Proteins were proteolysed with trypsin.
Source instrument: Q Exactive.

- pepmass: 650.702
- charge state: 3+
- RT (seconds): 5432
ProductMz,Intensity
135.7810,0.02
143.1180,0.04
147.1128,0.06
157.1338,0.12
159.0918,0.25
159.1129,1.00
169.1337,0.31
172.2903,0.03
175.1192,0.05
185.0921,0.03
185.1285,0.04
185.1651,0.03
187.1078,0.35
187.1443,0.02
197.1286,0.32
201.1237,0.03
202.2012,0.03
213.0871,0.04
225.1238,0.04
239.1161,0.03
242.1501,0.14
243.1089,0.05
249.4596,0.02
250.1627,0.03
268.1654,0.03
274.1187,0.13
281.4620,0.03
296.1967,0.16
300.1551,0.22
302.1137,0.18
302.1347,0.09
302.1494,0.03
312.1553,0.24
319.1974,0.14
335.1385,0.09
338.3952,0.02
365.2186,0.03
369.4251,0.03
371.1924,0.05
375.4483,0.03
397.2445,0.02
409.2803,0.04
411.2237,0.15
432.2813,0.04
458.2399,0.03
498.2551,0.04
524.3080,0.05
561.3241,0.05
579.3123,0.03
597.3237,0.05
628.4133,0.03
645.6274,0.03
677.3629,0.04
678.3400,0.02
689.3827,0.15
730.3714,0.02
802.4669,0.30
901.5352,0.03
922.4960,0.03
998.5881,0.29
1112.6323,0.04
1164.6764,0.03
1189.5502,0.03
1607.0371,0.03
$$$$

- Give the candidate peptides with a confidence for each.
  1. SVDPVVLQNPVLQEIATK [near certain, 99%]

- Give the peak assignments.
  159.1129 a2, 187.1078 b2, 197.1286 internal PV, 169.1337 internal PV-28, 802.4669 y7, 998.5881 y9, 312.1553 internal VDP, 296.1967 internal PVV, 689.3827 y6, 411.2237 internal VDPV, 242.1501 internal LQ, 319.1974 y3, 157.1338 internal IA-28, 302.1347 b3, 147.1128 y1, 371.1924 internal LQE, 561.3241 y5, 597.3237 b6, 243.1089 internal QN, 432.2813 y4, 185.1285 internal IA, 498.2551 b5, 409.2803 internal PVVL, 213.0871 internal DP, 1112.6323 y10, 901.5352 y8, 185.0921 internal DP-28, 579.3123 b6-18

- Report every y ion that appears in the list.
  y1, y3, y4, y5, y6, y7, y8, y9 and y10.

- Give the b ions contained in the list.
  b2, b3, b5 and b6.

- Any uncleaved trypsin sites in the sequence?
  Zero missed sites.